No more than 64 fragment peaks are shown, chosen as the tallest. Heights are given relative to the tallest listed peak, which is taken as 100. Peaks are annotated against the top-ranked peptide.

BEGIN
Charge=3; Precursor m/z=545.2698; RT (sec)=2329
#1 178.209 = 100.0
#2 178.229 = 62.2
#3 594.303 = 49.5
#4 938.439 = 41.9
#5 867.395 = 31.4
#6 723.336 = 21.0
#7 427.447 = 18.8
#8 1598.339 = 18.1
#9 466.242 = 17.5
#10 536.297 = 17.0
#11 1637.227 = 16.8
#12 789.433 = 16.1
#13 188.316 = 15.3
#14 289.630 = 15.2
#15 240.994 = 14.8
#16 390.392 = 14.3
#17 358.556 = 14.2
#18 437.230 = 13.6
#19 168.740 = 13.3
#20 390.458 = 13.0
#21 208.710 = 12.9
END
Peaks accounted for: 466.24 (y3), 594.30 (y5), 723.34 (y6), 867.40 (y8), 938.44 (y9)
Peptide call: EK[+114.0429]QPVAGSEGAQYR (prob. 0.90)
Cleavages seen: 5 of 13
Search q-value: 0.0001
Species: Homo sapiens
Residues the ladder does not order: E1-V5, G7-S8, G10-A11, Q12-R14

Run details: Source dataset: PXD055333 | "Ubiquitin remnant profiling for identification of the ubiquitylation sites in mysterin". Sample origin: Homo sapiens. Recorded for this sample: strain: HEK293T; material: cells; extract: K-ε-GG ubiquitin remnant peptide enrichment. Digestion protease: trypsin. Setup: Orbitrap Fusion Lumos, HCD.